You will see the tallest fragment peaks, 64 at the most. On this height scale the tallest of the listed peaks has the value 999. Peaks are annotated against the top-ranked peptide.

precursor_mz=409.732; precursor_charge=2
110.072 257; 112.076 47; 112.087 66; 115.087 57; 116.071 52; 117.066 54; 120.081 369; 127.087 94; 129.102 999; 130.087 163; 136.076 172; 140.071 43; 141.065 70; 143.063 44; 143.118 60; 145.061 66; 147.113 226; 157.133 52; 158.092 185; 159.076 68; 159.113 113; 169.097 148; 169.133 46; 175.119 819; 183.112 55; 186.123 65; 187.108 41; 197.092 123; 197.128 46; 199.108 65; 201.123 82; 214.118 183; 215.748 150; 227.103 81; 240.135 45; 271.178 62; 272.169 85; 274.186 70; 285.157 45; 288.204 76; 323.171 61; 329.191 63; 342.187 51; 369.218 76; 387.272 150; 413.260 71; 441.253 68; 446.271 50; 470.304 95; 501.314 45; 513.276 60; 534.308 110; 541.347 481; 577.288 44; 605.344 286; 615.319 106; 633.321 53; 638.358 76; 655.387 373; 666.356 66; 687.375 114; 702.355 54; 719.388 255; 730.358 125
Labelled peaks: 175.119 [y1] | 274.186 [y2] | 387.272 [y3] | 534.308 [y4] | 605.344 [y5] | 719.388 [y6] | 214.118 [b2] | 285.157 [b3] | 158.092 [y1-NH3] | 541.347 [y5-CH4SO] | 655.387 [y6-CH4SO] | 702.355 [y6-NH3] | 197.092 [b2-NH3] | 186.123 [a2] | 112.087 [immonium R-NH3]
Ranking:
1. VNAM(+15.99)LVR (99%)
Molecular formula: C34H63N11O10S | Intensity explained: 39% | Cleavages seen: 6 of 6 | Source protein: Intron-binding protein aquarius (LOC100828122, I1H4Y2) | Protein positions: 968-974 | Species: Brachypodium distachyon | Neutral mass: 817.449 Da | Residues the ladder does not order: none

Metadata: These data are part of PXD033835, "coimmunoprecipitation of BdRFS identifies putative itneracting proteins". The material is from Brachypodium distachyon. Co-IP eluates run briefly on 12.5% SDS-PAGE, excised as single band, reduced, alkylated, in-gel trypsin digested; nanoLC on C18 PepMap 25 cm, 30 min gradient; Q Exactive HF-X top-15 DDA with HCD. Sample conditions: material: leaf; health: healthy; extract: co-immunoprecipitation eluate, in-gel trypsin digest. The enzyme used for digestion was trypsin. Peaks come from MaxQuant's processed lists, in which most multiply charged fragments are given as 1+.